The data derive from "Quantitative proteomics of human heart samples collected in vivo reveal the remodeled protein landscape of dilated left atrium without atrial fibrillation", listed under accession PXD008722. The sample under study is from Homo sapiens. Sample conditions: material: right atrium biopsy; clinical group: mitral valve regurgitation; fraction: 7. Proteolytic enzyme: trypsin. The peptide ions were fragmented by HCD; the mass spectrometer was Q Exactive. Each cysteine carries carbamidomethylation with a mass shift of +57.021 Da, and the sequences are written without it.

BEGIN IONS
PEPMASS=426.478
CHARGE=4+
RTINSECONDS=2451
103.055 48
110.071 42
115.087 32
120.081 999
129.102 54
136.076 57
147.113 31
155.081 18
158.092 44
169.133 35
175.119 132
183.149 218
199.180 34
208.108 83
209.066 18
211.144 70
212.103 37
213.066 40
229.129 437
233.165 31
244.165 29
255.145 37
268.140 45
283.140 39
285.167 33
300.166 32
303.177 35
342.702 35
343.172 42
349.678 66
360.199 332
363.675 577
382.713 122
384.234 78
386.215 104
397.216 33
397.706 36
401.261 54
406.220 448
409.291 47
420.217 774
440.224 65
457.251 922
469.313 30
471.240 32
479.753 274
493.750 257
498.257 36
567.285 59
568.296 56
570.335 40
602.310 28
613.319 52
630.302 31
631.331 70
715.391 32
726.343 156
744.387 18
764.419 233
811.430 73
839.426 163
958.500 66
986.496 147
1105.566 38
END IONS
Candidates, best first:
1. GRFHGGNLFFLPGGAR: high, 99%
Chemical formula: C79H115N25O18 | Calculated monoisotopic mass: 1701.8852 Da | Share of listed intensity explained: 70% | Backbone bonds with an ion: 9 of 15 | Source protein: FAD-linked sulfhydryl oxidase ALR (GFER, P55789) | Position in protein: 8-23 | Species: Homo sapiens | Precursor neutral mass: 1701.883 Da | Residues the ladder does not order: G1-H4, G5-N7, G14-A15
Peak labels: 120.081 [immonium F]; 457.251 [y5]; 420.217 [b8++]; 363.675 [b7++]; 229.129 [y5++]; 360.199 [y4]; 493.750 [b9++]; 183.149 [int(LP-CO)]; 839.426 [b8]; 726.343 [b7]; 986.496 [b9]; 175.119 [y1]; 811.430 [a8]; 211.144 [int(LP)]; 958.500 [a9]; 440.224 [y5-NH3]; 567.285 [b10++]; 158.092 [y1-NH3]; 343.172 [y4-NH3]; 110.071 [immonium H]; 570.335 [y6]; 283.140 [int(PGGA)]; 212.103 [int(PGG)]; 498.257 [b4]; 303.177 [y3]; 285.167 [y3-H2O]; 155.081 [int(PG)]